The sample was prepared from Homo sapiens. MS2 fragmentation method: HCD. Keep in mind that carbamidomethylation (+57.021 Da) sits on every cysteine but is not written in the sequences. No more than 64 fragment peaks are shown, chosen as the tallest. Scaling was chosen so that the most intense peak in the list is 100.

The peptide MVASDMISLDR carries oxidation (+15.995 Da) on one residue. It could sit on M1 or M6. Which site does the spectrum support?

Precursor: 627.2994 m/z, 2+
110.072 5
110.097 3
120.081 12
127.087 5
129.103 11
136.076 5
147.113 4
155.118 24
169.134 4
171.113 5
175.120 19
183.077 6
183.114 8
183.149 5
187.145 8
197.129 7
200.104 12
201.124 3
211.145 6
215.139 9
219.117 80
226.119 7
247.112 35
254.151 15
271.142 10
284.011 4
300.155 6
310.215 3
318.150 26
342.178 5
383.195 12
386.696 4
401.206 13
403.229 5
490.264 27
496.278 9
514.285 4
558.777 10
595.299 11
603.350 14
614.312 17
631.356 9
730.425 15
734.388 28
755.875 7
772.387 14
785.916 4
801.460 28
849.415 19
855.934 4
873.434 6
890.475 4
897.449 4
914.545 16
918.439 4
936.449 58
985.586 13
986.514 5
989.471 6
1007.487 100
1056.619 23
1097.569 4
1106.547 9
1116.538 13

M1 fits b2 at 247.112, y8 at 936.449 and y9 at 1007.487; the alternative, M6, fails to. The modification lies on M1, hence M(+15.99)VASDMISLDR.

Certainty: confident
What each peak is:
171.11 internal-VA
175.12 y1
183.11 b2-CH4SO
201.12 internal-IS
219.12 a2
247.11 b2
254.15 b3-CH4SO
318.15 b3
403.23 y3
490.26 y4
595.30 parent-CH4SO^2
603.35 y5
734.39 y6
849.42 y7
918.44 y8-H2O
936.45 y8
989.47 y9-H2O
1007.49 y9
1106.55 y10